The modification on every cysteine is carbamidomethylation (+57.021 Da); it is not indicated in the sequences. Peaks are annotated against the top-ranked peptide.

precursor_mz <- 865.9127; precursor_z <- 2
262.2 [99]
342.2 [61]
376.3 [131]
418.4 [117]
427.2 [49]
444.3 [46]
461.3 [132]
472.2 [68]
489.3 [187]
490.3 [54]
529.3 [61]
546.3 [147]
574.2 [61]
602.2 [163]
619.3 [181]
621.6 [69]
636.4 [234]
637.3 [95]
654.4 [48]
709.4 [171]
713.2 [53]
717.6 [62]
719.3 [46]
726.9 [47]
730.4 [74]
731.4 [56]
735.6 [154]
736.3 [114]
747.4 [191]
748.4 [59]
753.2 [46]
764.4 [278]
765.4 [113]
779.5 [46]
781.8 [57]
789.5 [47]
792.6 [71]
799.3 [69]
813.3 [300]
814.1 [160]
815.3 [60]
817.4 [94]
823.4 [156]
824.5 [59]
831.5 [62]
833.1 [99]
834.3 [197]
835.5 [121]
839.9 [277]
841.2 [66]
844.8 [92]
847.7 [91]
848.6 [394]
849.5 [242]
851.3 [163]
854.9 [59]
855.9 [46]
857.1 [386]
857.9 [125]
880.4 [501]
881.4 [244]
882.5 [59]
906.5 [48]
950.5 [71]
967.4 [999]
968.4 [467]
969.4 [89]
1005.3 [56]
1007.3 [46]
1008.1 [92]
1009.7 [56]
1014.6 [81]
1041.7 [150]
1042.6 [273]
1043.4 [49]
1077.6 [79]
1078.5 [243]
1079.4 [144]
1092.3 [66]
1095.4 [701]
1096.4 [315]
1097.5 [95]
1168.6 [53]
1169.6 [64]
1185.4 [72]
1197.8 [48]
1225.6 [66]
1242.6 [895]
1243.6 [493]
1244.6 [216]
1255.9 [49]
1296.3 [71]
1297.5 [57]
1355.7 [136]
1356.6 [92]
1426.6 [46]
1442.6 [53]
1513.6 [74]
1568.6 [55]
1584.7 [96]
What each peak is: 418.4 [y4]; 546.3 [y5 +Q]; 709.4 [y6 +Y]; 823.4 [y7 +N]; 880.4 [y8 +G]; 967.4 [y9 +S]; 1095.4 [y10 +Q]; 1242.6 [y11 +F]; 1355.7 [y12 +L]; 735.6 [y13²⁺ +N]; 792.6 [y14²⁺ +N]; 262.2 [b2 +FN]; 376.3 [b3 +N]; 489.3 [b4 +L]; 636.4 [b5 +F]; 764.4 [b6 +Q]; 851.3 [b7 +S]; 1185.4 [b10 +GNY]; 1442.6 [b12 +QE]; 1513.6 [b13 +A]; 1584.7 [b14 +A]; 529.3 [y5-NH3]; 1077.6 [y10-H2O]; 1078.5 [y10-NH3]; 472.2 [b4-NH3]; 619.3 [b5-NH3]; 747.4 [b6-NH3]; 834.3 [b7-NH3]; 1168.6 [b10-NH3]; 461.3 [a4]; 736.3 [a6]; 857.1 [precursor-H2O²⁺]; 490.3 [b4 iso1]; 637.3 [b5 iso1]; 748.4 [b6-NH3 iso1]; 765.4 [b6 iso1]; 824.5 [y7 iso1]; 835.5 [b7-NH3 iso1]; 881.4 [y8 iso1]; 968.4 [y9 iso1]; 1079.4 [y10-NH3 iso1]; 1096.4 [y10 iso1]; 1243.6 [y11 iso1]; 1356.6 [y12 iso1]
Candidate peptides:
  FNNLFQSGNYQEAAK [confident, 99%]
Modified residues: none | Chemical formula: C77H111N21O25 | Explained intensity: 65% | Cleavages seen: 14 of 14 | Observed mass: 1729.811 Da

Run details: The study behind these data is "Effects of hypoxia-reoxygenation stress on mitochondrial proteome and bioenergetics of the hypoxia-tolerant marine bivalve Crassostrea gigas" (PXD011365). Source species: Magallana gigas. Sample conditions: material: gill mitochondria; extract: phosphoprotein-enriched mitochondrial proteins. Enzyme: trypsin. Fragment tolerance: 0.5 m/z.